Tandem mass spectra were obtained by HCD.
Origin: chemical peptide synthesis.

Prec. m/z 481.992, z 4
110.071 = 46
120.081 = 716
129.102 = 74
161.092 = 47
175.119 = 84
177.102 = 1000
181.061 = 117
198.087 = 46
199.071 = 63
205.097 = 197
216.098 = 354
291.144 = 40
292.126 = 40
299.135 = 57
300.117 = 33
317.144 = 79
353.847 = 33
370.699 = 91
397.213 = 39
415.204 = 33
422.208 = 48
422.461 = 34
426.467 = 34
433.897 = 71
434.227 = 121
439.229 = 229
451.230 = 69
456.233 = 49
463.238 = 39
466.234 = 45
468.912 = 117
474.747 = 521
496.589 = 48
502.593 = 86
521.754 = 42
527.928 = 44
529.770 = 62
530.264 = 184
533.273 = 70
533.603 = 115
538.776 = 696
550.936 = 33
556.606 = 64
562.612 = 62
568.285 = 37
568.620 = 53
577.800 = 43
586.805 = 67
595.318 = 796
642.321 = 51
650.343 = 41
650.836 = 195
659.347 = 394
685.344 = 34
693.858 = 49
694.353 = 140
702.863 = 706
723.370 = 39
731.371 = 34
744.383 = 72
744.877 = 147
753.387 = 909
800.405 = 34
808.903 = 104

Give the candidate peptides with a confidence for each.
- GFSQTSQLQAHQRGHSR [99%]

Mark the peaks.
110.071 imm. H, 120.081 imm. F, 175.119 y1, 177.102 a2, 198.087 int SQ-H2O, 205.097 b2, 216.098 int SQ, 292.126 b3, 299.135 int SQT-H2O, 317.144 int SQT, 370.699 y6++, 397.213 y10+++, 439.229 y7++, 456.233 y4, 466.234 y8-NH3++, 468.912 y12+++, 474.747 y8++, 502.593 y13+++, 529.770 y9-H2O++, 530.264 y9-NH3++, 538.776 y9++, 586.805 y10-NH3++, 595.318 y10++, 642.321 precursor+++, 650.343 y11-H2O++, 650.836 y11-NH3++, 659.347 y11++, 693.858 y12-H2O++, 694.353 y12-NH3++, 702.863 y12++, 723.370 y6-NH3, 744.383 y13-H2O++, 744.877 y13-NH3++, 753.387 y13++, 808.903 y14-NH3++

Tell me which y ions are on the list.
y1, y4, y6, y7, y8, y9, y10, y11, y12 and y13.

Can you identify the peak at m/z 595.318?
That's y10++ at m/z 595.318, in other words the last 10 residues (LQAHQRGHSR), charge 2+.

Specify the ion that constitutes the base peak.
The signal at m/z 177.102 is annotated a2: the first 2 residues (GF), charge 1+, minus CO.